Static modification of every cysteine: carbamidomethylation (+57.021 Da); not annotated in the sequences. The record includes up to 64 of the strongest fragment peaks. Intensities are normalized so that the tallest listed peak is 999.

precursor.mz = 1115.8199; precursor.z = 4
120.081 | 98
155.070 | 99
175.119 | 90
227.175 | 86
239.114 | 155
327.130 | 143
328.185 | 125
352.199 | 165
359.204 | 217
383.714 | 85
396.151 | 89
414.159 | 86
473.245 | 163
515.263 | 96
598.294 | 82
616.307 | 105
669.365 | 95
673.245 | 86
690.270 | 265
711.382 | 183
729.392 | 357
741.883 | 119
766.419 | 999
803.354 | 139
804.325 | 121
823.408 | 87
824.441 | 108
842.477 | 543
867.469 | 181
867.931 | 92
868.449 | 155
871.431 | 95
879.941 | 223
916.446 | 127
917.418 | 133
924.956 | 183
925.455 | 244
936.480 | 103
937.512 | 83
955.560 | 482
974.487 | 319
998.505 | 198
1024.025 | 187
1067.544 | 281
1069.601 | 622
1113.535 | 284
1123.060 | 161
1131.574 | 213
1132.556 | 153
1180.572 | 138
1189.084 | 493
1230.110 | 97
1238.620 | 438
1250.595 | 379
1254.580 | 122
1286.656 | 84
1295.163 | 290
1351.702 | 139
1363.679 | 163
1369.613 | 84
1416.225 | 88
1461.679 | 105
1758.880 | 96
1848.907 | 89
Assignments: 175.12 is y1 +R, 359.20 is y3 +PS, 473.25 is y4 +N, 669.37 is y6 +PV, 766.42 is y7 +P, 383.71 is y7^2, 867.47 is y8 +T, 998.51 is y9 +M, 1113.54 is y10 +D, 1250.60 is y11 +H, 1363.68 is y12 +L, 867.93 is y16^2, 1848.91 is y17 +N, 924.96 is y17^2, 974.49 is y18^2 +V, 1024.03 is y19^2 +V, 1067.54 is y20^2 +S, 1131.57 is y21^2 +Q, 1189.08 is y22^2 +D, 1238.62 is y23^2 +V, 1295.16 is y24^2 +L, 1351.70 is y25^2 +I, 1416.23 is y26^2 +E, 239.11 is b2 +TH, 352.20 is b3 +L, 515.26 is b4 +Y, 616.31 is b5 +T, 729.39 is b6 +L, 842.48 is b7 +I, 955.56 is b8 +L, 1069.60 is b9 +N, 741.88 is b13^2, 1758.88 is b15 +FE, 879.94 is b15^2, 936.48 is b16^2 +I, 916.45 is y17-17^2, 1123.06 is y21-17^2, 1180.57 is y22-17^2, 1230.11 is y23-17^2, 1286.66 is y24-17^2, 598.29 is b5-18, 711.38 is b6-18, 871.43 is b15-17^2, 227.18 is int LI, 327.13 is int NPD, 328.19 is int LVD, 690.27 is int PDNSFE, 120.08 is imm F, 925.46 is y17^2 13C
Proposed sequence: THLYTLILNPDNSFEILVDQSVVNSGNLLHDMTPPVNPSR
Match probability: 0.99
Modifications: none; Protein: Calnexin (CANX, A7Z066); Residues: 236-275; Organism: Bos taurus; Observed mass: 4459.250 Da; Order not fixed by the main ion series: T1-H2, P10-S13, S25-L28, P35-V36, P38-S39

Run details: This one is from Bos taurus. Experimental condition: strain: Holstein; material: rumen epithelium. Enzymatic digestion was performed using trypsin. Recorded with HCD fragmentation (instrument: Q Exactive HF).